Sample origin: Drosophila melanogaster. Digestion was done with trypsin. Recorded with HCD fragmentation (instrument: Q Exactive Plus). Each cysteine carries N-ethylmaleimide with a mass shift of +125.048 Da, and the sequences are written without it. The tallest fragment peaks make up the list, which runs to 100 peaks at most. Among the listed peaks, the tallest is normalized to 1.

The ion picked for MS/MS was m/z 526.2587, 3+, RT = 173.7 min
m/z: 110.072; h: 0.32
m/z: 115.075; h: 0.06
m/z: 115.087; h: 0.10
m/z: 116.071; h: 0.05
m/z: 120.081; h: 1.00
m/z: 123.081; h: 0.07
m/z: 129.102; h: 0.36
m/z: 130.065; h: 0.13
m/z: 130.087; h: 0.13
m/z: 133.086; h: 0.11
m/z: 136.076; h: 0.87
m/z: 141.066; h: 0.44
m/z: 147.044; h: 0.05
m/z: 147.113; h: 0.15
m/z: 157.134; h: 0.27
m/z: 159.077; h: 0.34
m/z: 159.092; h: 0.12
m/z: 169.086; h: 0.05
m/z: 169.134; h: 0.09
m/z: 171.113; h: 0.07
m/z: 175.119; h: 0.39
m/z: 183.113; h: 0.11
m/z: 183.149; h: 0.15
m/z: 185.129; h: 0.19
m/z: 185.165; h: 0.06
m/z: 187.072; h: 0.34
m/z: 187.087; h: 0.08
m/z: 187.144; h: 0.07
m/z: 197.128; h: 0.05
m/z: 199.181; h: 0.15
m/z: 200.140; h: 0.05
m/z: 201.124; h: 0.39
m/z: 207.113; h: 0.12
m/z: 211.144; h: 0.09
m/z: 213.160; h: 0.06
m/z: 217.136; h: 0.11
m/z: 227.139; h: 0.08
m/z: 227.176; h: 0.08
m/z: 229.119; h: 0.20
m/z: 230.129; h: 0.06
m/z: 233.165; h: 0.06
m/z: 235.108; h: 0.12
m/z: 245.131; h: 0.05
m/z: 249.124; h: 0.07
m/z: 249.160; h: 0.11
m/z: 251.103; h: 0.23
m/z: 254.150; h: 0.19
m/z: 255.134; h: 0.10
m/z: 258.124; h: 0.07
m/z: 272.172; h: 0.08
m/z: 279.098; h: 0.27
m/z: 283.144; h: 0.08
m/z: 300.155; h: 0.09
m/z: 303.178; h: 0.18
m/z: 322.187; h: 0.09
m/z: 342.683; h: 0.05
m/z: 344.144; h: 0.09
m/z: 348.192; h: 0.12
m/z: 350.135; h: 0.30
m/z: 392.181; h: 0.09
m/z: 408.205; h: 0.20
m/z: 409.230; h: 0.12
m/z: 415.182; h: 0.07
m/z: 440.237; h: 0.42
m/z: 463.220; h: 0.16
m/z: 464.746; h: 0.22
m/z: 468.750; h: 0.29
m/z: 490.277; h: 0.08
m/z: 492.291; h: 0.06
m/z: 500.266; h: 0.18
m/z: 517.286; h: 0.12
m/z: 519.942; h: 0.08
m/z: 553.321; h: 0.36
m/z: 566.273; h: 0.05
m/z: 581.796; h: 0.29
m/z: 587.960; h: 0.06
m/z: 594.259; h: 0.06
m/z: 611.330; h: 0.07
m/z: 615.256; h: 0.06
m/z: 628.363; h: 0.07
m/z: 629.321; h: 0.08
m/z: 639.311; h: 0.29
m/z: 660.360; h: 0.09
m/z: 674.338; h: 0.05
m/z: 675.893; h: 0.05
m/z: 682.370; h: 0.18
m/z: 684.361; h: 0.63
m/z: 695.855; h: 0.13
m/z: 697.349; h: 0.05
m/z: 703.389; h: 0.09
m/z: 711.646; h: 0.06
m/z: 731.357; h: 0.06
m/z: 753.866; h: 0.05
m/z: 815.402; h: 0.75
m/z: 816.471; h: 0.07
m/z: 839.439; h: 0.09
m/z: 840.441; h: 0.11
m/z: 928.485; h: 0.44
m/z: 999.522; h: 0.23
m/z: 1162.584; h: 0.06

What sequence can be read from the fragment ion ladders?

Precursor record: m/z 526.2587 | charge 3+ | neutral mass 1575.754 Da.

y series read C-terminus first; origin at water plus a proton (19.018):
y1 175.119: +156.101 = R
y2 303.178: +128.059 = Q
y3 440.237: +137.059 = H
y4 553.321: +113.084 = L/I
y5 684.361: +131.040 = M
y6 815.402: +131.041 = M
y7 928.485: +113.083 = L/I
y8 999.522: +71.037 = A
y9 1162.584: +163.062 = Y
Taking the last y ion from MH+ leaves 414.18 = a gap that this step does not resolve

The b ladder begins at 1.007 (a proton) and is read from the N-terminus:
b? 187.072: +186.065 = possibly W, or A + D, or E + G (order not shown)
b? 300.155: +113.083 = L/I
b? 415.182: +115.027 = D

Result: (186.065 Da)LDYALMMLHQR, incomplete where a mass is shown. Leu and Ile weigh the same, so both are written L.

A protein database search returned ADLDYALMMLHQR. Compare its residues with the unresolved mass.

186.065 = AD (calculated 186.064)
The peptide's calculated mass is 1575.754 Da.

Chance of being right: 0.99
Matched peaks: y1 (175.119), y2 (303.178), y3 (440.237), y4 (553.321), y5 (684.361), y5^2 (342.683), y6 (815.402), y6^2 (408.205), y7 (928.485), y7^2 (464.746), y8 (999.522), y8^2 (500.266), y9 (1162.584), y9^2 (581.796), y10^2 (639.311), y11^2 (695.855), b2 (187.072), b3 (300.155), b4 (415.182), a2 (159.077), AL-CO internal (157.134), AL internal (185.129), DL-CO internal (201.124), YA-CO internal (207.113), LM-CO internal (217.136), DL internal (229.119), YA internal (235.108), LM internal (245.131), DY-CO internal (251.103), DY internal (279.098), DLD internal (344.144), YAL internal (348.192), DYA internal (350.135), LDY internal (392.181), LDYA internal (463.220), Imm-H (110.072), Imm-Y (136.076)